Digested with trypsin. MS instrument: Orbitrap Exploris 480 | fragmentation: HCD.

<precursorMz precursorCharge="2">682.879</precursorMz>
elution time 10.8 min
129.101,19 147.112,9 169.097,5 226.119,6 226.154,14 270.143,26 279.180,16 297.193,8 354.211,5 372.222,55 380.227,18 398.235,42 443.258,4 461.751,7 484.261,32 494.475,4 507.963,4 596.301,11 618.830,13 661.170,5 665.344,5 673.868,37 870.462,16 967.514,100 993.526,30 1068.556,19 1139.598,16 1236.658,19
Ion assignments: y1-H2O (129.101), y1 (147.112), int PA (169.097), b2 (226.154), int PAT (270.143), b3-H2O (279.180), b3 (297.193), y4-H2O (354.211), y4 (372.222), b4-H2O (380.227), b4 (398.235), y5 (443.258), b10 2+ (461.751), y11 2+ (484.261), y14 2+ (618.830), prec-H2O 2+ (673.868), y10 (870.462), y11 (967.514), b11 (993.526), y12 (1068.556), y13 (1139.598), y14 (1236.658)
Peptide: KPATPPSTAAAPGAK, firm
Formula: C60H101N17O19
Bond coverage: 8 of 14
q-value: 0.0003
Residues the ladder does not order: P6-A10, P12-A14